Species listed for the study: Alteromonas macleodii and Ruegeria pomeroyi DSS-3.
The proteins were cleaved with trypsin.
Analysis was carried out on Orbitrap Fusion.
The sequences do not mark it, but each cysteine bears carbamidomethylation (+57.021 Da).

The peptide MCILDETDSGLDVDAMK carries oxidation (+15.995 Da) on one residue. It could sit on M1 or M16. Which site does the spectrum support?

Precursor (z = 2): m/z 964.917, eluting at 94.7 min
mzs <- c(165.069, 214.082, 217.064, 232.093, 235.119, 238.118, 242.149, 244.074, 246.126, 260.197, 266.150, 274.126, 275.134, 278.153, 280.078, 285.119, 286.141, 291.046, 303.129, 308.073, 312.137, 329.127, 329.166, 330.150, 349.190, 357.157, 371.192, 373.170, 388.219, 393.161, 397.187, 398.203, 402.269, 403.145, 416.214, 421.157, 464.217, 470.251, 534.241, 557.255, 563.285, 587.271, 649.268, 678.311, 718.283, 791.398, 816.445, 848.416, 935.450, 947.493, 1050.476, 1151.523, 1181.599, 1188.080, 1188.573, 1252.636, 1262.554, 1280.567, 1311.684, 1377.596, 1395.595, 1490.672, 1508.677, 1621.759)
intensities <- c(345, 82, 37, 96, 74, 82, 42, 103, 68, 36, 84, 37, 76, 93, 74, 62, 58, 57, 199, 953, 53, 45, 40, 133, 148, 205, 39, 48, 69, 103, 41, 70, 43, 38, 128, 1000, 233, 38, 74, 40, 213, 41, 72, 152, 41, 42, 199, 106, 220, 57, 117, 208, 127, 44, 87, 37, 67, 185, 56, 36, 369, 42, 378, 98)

The residue carrying it is M1: M[+15.9949]CILDETDSGLDVDAMK. b(2) at 308.073, b(3) at 421.157 and y(14) at 1508.677 can be explained by M1 but not by M16.

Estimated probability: 99%
Peak assignments: 421.157 [b(3)], 308.073 [b(2)], 1508.677 [y(14)], 1395.595 [y(13)], 464.217 [y(4)], 935.450 [y(9)], 563.285 [y(5)], 1151.523 [y(11)], 357.157 [b(3)-CH4SO], 1280.567 [y(12)], 678.311 [y(6)], 349.190 [y(3)], 1050.476 [y(10)], 848.416 [y(8)], 393.161 [a(3)], 244.074 [b(2)-CH4SO], 1621.759 [y(15)], 278.153 [y(2)], 280.078 [a(2)], 534.241 [b(4)], 649.268 [b(5)], 1262.554 [y(12)-H2O], 286.141 [int. GLD], 373.170 [int. DSGL], 791.398 [y(7)], 1490.672 [y(14)-H2O], 403.145 [b(3)-H2O]
Likely interfering peptide: SSGALVGLYQDGKTEMAPHMPTSEAALK, 3+, precursor 963.81. Ions: 232.093 [b(3)], 260.197 [y(2)], 303.129 [b(4)], 402.269 [y(4)], 416.214 [b(5)], 816.445 [y(8)], 1181.599 [y(11)], 1252.636 [y(12)]